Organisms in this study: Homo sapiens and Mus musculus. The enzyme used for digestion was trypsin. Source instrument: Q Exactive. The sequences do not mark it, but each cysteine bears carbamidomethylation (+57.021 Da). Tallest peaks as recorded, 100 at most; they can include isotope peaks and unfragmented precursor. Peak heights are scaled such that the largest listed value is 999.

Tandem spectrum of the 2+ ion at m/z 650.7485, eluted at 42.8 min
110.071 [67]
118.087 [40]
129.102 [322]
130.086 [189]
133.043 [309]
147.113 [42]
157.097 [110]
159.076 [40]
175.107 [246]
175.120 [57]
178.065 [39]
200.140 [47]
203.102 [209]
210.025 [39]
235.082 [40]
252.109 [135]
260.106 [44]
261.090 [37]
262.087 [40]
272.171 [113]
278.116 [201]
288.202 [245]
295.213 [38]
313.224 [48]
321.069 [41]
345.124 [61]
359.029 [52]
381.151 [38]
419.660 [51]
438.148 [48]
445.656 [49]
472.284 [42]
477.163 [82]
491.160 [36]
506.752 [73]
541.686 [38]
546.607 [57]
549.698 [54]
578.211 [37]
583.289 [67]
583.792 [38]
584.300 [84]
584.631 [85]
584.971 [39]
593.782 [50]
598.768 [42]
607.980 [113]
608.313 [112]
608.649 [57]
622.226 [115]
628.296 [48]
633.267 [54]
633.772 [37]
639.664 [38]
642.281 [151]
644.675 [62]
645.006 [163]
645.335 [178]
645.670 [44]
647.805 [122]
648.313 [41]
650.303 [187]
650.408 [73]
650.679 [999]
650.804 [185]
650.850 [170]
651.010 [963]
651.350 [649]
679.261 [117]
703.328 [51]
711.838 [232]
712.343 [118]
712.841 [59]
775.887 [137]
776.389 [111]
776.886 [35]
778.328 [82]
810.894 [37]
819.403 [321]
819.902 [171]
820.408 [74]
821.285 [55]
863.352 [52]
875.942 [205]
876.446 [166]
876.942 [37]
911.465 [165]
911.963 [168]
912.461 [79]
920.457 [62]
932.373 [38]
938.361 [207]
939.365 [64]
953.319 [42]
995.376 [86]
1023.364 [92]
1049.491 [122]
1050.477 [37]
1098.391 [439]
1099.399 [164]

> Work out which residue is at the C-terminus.
It is valine (V).

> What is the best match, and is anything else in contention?
TTCCRPSCCV [99%]

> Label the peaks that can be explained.
m/z 118.087: y1
m/z 133.043: immonium C(cam)
m/z 175.107: a2
m/z 203.102: b2
m/z 260.106: y2-H2O
m/z 278.116: y2
m/z 345.124: b3-H2O
m/z 381.151: y6-NH3++
m/z 438.148: y3
m/z 549.698: y8++
m/z 578.211: internal TCCR
m/z 622.226: y5
m/z 679.261: b5
m/z 778.328: y6
m/z 863.352: b7
m/z 938.361: y7
m/z 939.365: y7 iso1
m/z 995.376: a8
m/z 1023.364: b8
m/z 1098.391: y8
m/z 1099.399: y8 iso1